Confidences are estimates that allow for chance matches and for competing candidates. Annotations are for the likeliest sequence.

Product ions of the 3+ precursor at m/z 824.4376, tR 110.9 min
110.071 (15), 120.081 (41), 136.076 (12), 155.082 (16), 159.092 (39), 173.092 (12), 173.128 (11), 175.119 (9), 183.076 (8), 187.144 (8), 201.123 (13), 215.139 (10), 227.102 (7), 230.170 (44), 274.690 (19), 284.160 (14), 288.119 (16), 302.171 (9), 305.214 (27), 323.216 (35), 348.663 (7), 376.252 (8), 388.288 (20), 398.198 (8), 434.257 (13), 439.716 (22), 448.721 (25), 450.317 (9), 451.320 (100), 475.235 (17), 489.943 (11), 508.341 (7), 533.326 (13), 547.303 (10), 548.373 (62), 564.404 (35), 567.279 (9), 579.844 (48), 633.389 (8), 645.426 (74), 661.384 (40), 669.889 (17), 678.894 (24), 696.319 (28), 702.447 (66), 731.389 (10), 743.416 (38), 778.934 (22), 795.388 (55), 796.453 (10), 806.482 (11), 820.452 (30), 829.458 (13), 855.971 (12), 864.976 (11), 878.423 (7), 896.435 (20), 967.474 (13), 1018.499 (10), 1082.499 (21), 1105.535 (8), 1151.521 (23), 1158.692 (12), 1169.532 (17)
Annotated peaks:
451.320  y(1)
645.426  y(3)
702.447  y(4)
548.373  y(2)
795.388  b(4)
159.092  imm. W
323.216  y(3)^2+
696.319  b(3)
305.214  intact tag
1151.521  b(8)-H2O
1082.499  b(7)
896.435  b(5)
274.690  y(2)^2+
1169.532  b(8)
288.119  internal TAD
155.082  internal GP
284.160  internal SIT-H2O
967.474  b(6)
201.123  internal VT
173.092  internal TA
173.128  internal VT-CO
731.389  b(4)-CH4SO
215.139  internal IT
1018.499  b(7)-CH4SO
567.279  b(2)
302.171  internal SIT
187.144  internal IT-CO
1105.535  b(8)-CH4SO
878.423  b(5)-H2O
Interpretation: [TMTpro]-M[Oxidation]DEVTADSITLSWGPPK[TMTpro], 99%
Chemical formula: C97[13C]14H177N21[15N]4O35S
Error: -0.0 ppm
Matched intensity: 54%
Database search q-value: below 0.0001
Protein: Titin (TTN, Q8WZ42)
Organism: Homo sapiens
Precursor neutral mass: 2470.291 Da

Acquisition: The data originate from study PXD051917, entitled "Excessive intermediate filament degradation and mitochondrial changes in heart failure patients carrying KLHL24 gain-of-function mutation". The sample was taken from Homo sapiens. The proteins were cleaved with trypsin. Instrument: Orbitrap Exploris 480 (fragmentation by HCD).